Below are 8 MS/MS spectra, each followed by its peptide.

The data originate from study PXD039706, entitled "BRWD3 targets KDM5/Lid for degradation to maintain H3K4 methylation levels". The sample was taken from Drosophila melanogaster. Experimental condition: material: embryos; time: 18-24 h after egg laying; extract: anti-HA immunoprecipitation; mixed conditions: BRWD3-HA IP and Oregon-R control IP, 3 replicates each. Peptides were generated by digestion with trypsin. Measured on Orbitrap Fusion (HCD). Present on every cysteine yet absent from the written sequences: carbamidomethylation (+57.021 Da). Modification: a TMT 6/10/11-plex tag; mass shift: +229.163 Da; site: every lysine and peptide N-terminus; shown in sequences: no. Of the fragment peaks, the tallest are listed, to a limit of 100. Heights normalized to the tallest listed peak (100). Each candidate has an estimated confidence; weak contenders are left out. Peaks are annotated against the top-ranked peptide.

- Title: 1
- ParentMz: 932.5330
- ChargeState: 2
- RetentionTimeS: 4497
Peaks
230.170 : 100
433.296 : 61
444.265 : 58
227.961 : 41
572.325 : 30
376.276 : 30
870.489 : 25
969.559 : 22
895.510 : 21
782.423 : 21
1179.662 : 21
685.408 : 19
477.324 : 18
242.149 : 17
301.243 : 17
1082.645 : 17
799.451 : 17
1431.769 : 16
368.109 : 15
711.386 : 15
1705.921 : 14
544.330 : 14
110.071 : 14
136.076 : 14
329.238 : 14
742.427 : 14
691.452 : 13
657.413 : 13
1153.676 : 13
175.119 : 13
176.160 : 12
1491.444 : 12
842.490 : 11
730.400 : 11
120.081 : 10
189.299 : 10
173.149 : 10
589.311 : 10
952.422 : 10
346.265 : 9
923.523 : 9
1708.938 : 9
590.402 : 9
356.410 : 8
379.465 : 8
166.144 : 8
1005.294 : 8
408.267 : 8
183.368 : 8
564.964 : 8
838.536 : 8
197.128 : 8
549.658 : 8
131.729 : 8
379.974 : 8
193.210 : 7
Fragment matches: y1 +K = 376.276, y2 +G = 433.296, y4 +YD = 711.386, y5 +A = 782.423, y6 +L = 895.510, y10 = 1179.662, b1 +V = 329.238, b2 +D = 444.265, b3 +Q = 572.325, b4 +L = 685.408, b5 +G = 742.427, b6 +G = 799.451, b7 +A = 870.489, b8 +V = 969.559, b9 +L = 1082.645, b10 +A = 1153.676, b12 +YD = 1431.769, a1 = 301.243, a3 = 544.330, a4 = 657.413, a7 = 842.490, precursor-H2O(2+) = 923.523, QL internal = 242.149, imm(Y) = 136.076, intact tag = 230.170
Leading candidate: VDQLGGAVLAYDGK
Estimated confidence: almost certain, 99%
Also possible: n/a
Elemental formula: C78[13C]8H140N18[15N]2O25 | Precursor mass error: +0.4 ppm

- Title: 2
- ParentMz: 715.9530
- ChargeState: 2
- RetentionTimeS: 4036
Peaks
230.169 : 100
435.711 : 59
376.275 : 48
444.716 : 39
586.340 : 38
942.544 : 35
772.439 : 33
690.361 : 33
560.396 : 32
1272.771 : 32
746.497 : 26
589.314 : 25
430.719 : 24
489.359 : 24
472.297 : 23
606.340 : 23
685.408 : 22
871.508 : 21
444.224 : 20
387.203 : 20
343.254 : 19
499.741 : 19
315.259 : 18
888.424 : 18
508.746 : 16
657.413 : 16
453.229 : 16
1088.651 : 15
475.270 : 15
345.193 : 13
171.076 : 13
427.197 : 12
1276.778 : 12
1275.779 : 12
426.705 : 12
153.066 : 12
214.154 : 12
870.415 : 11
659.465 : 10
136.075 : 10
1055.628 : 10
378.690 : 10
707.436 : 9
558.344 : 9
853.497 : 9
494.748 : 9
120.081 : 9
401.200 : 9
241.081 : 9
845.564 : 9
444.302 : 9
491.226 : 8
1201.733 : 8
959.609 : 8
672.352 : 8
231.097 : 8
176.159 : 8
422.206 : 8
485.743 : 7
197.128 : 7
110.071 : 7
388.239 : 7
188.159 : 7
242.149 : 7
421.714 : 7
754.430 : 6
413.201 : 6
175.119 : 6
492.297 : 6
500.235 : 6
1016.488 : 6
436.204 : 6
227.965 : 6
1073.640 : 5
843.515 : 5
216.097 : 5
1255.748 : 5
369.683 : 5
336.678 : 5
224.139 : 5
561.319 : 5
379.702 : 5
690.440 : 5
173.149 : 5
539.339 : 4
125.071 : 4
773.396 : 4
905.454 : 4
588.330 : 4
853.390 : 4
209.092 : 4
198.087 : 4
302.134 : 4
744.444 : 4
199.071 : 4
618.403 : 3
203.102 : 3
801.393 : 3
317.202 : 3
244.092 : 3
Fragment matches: y1 +K = 376.275, y2 +L = 489.359, y3 +A = 560.396, y4 +V = 659.465, y5 +S = 746.497, y6 +V = 845.564, y7 +N = 959.609, y8 +E = 1088.651, b1 +L = 343.254, b2 +E = 472.297, b3 +N = 586.340, b4 +V = 685.408, b5 +S = 772.439, b6 +V = 871.508, b7 +A = 942.544, b8 +L = 1055.628, b5-H2O = 754.430, b6-H2O = 853.497, a1 = 315.259, a2 = 444.302, a3 = 558.344, a4 = 657.413, a5 = 744.444, a6 = 843.515, precursor-NH3(2+) = 707.436, intact tag = 230.169
Leading candidate: LENVSVALK
Estimated confidence: almost certain, 99%
Also possible: n/a
Elemental formula: C59[13C]8H117N13[15N]2O18 | Precursor mass error: +0.3 ppm

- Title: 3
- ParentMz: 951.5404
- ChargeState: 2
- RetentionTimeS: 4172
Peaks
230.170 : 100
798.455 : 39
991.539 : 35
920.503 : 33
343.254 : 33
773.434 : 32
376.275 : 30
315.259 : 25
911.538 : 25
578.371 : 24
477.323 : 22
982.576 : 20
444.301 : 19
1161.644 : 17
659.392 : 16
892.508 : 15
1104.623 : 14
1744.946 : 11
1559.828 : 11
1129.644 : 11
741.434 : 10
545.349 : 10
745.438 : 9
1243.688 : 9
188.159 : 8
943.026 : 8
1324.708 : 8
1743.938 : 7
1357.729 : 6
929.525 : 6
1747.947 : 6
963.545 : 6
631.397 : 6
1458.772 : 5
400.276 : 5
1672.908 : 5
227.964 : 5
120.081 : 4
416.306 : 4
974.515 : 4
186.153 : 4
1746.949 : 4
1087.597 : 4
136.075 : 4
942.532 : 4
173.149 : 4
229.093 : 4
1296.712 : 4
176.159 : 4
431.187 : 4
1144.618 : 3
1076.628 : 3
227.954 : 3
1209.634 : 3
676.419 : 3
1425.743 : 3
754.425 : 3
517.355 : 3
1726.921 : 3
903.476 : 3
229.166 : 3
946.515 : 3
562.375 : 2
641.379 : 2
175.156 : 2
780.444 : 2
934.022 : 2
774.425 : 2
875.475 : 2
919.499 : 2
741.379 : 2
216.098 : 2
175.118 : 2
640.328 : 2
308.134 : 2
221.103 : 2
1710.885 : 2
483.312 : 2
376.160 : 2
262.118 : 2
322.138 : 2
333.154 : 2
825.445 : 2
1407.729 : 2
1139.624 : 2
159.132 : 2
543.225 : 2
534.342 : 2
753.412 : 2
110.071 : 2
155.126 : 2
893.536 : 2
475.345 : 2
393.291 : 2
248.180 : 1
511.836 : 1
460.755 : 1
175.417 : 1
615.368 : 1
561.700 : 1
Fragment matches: y1 +K = 376.275, y2 +T = 477.323, y3 +T = 578.371, y4 +Y = 741.434, y5 +G = 798.455, y6 +L = 911.538, y7 +A = 982.576, y8 +F = 1129.644, y9 +N = 1243.688, y10 +N = 1357.729, y11 +T = 1458.772, y12 +T = 1559.828, b1 +L = 343.254, b2 +T = 444.301, b3 +T = 545.349, b4 +N = 659.392, b5 +N = 773.434, b6 +F = 920.503, b7 +A = 991.539, b8 +L = 1104.623, b9 +G = 1161.644, b10 +Y = 1324.708, b11 +T = 1425.743, y5-H2O = 780.444, y6-H2O = 893.536, b4-H2O = 641.379, b6-NH3 = 903.476, b7-NH3 = 974.515, b8-NH3 = 1087.597, b9-NH3 = 1144.618, a1 = 315.259, a2 = 416.306, a3 = 517.355, a4 = 631.397, a5 = 745.438, a6 = 892.508, a7 = 963.545, a8 = 1076.628, a10 = 1296.712, precursor-H2O(2+) = 942.532, precursor-NH3(2+) = 943.026, TN internal = 216.098, NN internal = 229.093, NF internal = 262.118, GYT internal = 322.138, NFA internal = 333.154, NNF internal = 376.160, TTNN internal = 431.187, imm(F) = 120.081, imm(Y) = 136.075, intact tag = 230.170
Leading candidate: LTTNNFALGYTTK
Estimated confidence: almost certain, 99%
Also possible: n/a
Elemental formula: C81[13C]8H142N18[15N]2O25 | Precursor mass error: -0.1 ppm

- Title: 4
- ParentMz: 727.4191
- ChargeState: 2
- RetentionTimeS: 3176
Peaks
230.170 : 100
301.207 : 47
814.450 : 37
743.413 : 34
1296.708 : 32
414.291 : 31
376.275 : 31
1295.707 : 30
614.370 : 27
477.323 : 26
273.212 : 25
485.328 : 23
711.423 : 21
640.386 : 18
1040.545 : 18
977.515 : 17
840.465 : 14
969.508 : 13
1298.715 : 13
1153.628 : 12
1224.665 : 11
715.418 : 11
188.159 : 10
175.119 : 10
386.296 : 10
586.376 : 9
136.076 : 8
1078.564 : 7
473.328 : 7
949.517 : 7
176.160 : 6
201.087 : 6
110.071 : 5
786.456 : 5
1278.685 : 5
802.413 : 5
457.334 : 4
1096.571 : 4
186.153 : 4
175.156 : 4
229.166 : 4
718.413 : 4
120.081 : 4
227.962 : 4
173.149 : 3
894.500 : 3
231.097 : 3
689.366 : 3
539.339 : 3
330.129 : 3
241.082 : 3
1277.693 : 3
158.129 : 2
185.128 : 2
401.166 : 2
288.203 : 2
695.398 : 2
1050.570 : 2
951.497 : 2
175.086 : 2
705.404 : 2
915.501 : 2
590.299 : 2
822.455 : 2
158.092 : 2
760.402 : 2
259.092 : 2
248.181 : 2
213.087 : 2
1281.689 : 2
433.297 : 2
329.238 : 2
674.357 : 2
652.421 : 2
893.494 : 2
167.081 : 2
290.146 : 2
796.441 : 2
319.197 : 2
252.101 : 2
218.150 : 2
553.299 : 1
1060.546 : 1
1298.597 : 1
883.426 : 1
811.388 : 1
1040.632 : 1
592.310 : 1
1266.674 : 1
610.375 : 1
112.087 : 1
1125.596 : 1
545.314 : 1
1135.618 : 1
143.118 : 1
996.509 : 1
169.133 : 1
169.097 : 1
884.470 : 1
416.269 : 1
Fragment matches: y1 +K = 376.275, y2 +Y = 539.339, y3 +L = 652.421, y7 = 1125.596, b1 +V = 329.238, b2 +S = 416.269, b3 +E = 545.314, b4 +E = 674.357, b5 +Q = 802.413, b6 +L = 915.501, b7 +Y = 1078.564, b7-H2O = 1060.546, a7 = 1050.570, precursor-H2O(2+) = 718.413, imm(Y) = 136.076, intact tag = 230.170
Leading candidate: VSEEQLYK
Estimated confidence: highly likely, 90%
Also possible: n/a
Elemental formula: C60[13C]8H110N12[15N]2O20 | Precursor mass error: +0.5 ppm

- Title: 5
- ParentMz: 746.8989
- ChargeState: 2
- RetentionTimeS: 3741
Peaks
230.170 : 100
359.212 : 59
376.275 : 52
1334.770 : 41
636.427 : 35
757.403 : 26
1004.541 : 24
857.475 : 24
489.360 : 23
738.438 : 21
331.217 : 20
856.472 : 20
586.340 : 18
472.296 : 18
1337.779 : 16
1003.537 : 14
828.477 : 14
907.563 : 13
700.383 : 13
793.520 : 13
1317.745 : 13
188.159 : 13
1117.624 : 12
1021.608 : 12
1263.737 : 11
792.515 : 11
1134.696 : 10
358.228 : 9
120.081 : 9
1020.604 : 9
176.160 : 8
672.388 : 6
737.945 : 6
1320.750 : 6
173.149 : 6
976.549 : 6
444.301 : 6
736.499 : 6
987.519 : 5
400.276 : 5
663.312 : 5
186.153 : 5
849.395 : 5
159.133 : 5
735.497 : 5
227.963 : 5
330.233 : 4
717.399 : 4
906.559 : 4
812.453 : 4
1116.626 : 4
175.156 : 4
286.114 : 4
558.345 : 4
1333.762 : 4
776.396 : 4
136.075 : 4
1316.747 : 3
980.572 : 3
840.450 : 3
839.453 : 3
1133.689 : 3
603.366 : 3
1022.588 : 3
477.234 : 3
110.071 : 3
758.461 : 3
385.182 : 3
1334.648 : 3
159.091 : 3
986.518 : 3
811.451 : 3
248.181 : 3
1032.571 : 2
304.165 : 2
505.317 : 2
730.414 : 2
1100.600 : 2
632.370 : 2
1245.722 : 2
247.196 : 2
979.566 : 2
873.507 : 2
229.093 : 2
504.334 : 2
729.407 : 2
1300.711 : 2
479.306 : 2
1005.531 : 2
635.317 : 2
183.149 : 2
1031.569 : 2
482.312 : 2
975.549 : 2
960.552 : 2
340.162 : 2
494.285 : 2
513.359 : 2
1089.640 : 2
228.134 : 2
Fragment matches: y1 +K = 376.275, y2 +E = 505.317, y4 +PD = 717.399, b2 +SC = 477.234, b3 +W = 663.312, b4 +I = 776.396, a3 = 635.317, imm(W) = 159.091, intact tag = 230.170
Leading candidate: SCWIPDEK
Estimated confidence: highly likely, 90%
Also possible: n/a
Elemental formula: C61[13C]8H107N13[15N]2O19S | Precursor mass error: +2.3 ppm

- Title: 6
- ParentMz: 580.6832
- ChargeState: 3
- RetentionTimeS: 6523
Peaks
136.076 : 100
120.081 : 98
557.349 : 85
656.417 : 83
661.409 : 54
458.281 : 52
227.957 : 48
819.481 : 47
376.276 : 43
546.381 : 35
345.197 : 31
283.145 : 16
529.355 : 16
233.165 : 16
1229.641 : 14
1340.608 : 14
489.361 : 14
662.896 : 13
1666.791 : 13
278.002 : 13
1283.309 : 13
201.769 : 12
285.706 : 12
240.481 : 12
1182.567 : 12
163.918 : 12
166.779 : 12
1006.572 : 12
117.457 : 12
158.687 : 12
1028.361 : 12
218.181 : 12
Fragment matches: y1 +K = 376.276, y2 +L = 489.361, y3 +G = 546.381, y4 +D = 661.409, b1 +D = 345.197, b2 +L = 458.281, b3 +V = 557.349, b4 +V = 656.417, b5 +Y = 819.481, a3 = 529.355, imm(F) = 120.081, imm(Y) = 136.076
Leading candidate: DLVVYFLDGLK
Estimated confidence: almost certain, 99%
Also possible: n/a
Elemental formula: C78[13C]8H136N14[15N]2O21 | Precursor mass error: +0.2 ppm

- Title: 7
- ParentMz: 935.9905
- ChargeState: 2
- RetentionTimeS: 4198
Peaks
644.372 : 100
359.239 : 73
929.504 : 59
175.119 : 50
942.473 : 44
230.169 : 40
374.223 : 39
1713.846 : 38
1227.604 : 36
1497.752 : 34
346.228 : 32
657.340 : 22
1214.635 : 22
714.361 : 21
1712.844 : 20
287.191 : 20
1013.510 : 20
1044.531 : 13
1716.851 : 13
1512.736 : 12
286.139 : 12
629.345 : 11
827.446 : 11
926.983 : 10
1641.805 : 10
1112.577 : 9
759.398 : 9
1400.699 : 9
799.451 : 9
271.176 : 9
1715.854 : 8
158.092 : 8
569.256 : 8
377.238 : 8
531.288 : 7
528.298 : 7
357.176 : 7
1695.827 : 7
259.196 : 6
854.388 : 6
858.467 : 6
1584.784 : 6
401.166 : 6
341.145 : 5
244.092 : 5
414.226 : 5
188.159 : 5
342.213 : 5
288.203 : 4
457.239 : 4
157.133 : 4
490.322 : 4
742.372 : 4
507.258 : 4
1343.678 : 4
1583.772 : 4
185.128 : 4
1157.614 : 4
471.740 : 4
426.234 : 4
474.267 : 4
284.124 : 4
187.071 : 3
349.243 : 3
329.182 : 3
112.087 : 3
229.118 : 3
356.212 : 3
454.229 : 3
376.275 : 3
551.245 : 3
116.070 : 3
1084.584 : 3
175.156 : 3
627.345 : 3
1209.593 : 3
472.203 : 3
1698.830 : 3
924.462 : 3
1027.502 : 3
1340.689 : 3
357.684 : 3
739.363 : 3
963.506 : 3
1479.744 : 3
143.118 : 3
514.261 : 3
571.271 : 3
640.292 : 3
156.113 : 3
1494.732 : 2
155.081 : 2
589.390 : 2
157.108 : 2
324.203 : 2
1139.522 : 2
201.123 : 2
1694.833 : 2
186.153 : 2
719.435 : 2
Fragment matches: y1 +R = 175.119, y2 +L = 288.203, y3 +A = 359.239, y4 +D = 474.267, y5 +G = 531.288, y6 +L = 644.372, y7 +D = 759.398, y8 +V = 858.467, y9 +A = 929.504, y10 +D = 1044.531, y11 +I = 1157.614, y12 +G = 1214.635, y13 +E = 1343.678, y14 +G = 1400.699, y15 +P = 1497.752, y16 +S = 1584.784, b1 +G = 287.191, b2 +S = 374.223, b4 +PG = 528.298, b5 +E = 657.340, b6 +G = 714.361, b7 +I = 827.446, b8 +D = 942.473, b9 +A = 1013.510, b10 +V = 1112.577, b11 +D = 1227.604, b12 +L = 1340.689, b14 +GD = 1512.736, b15 +A = 1583.772, y1-H2O = 157.108, y1-NH3 = 158.092, y2-NH3 = 271.176, y3-NH3 = 342.213, y4-NH3 = 457.239, y5-NH3 = 514.261, y6-NH3 = 627.345, y7-NH3 = 742.372, y10-NH3 = 1027.502, y15-H2O = 1479.744, b2-H2O = 356.212, b8-H2O = 924.462, b11-H2O = 1209.593, b14-H2O = 1494.732, a1 = 259.196, a2 = 346.228, a5 = 629.345, a7 = 799.451, a10 = 1084.584, precursor-H2O(2+) = 926.983, PG internal = 155.081, AL-CO internal = 157.133, AL internal = 185.128, GE internal = 187.071, ID-CO internal = 201.123, ID internal = 229.118, GEG internal = 244.092, PGE internal = 284.124, GID internal = 286.139, PGEG internal = 341.145, GEGI internal = 357.176, DAVD internal = 401.166, PGEGI internal = 454.229, PGEGID internal = 569.256, imm(R-NH3) = 112.087, intact tag = 230.169
Leading candidate: GSPGEGIDAVDLGDALR
Estimated confidence: almost certain, 99%
Also possible: n/a
Elemental formula: C76[13C]4H132N21[15N]O29 | Precursor mass error: +1.6 ppm

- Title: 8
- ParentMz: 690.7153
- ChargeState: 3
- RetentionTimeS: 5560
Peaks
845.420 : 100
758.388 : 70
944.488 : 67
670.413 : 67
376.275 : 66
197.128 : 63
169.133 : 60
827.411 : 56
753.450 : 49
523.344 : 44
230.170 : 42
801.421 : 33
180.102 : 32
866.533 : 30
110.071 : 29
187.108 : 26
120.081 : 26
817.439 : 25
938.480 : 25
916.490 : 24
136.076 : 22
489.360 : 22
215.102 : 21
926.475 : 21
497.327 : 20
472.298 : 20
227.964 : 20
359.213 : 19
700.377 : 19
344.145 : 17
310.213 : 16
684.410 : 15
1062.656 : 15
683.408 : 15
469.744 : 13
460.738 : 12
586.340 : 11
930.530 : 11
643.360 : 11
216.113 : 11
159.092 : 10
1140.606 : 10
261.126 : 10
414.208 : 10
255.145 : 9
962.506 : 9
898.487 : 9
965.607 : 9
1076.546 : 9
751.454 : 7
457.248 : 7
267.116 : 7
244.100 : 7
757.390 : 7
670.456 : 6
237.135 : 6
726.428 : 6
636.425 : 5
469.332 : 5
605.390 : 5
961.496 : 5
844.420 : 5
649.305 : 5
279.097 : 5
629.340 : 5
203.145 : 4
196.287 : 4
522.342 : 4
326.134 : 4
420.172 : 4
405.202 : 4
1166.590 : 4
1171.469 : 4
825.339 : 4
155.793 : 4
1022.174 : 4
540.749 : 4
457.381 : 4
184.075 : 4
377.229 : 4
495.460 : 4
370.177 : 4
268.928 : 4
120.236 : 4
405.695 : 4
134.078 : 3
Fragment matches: y1 +K = 376.275, y2 +F = 523.344, y3 +F = 670.413, y5 +LM[+15.9949] = 930.530, b1 +E = 359.213, b2 +I = 472.298, b3 +N = 586.340, b4 +G = 643.360, b5 +D = 758.388, b6 +S = 845.420, b7 +V = 944.488, b9 +PV = 1140.606, y4-CH4SO = 753.450, y5-CH4SO = 866.533, y6-CH4SO = 965.607, y7-CH4SO = 1062.656, b6-H2O = 827.411, b7-H2O = 926.475, a7 = 916.490, VP-CO internal = 169.133, SV internal = 187.108, VP internal = 197.128, LM[+15.9949] internal = 261.126, PVL internal = 310.213, PVLM[+15.9949] internal = 457.248, imm(F) = 120.081, intact tag = 230.170
Leading candidate: EINGDSVPVLM[+15.9949]FFK
Estimated confidence: almost certain, 99%
Also possible: n/a
Elemental formula: C90[13C]8H154N18[15N]2O26S | Precursor mass error: -1.6 ppm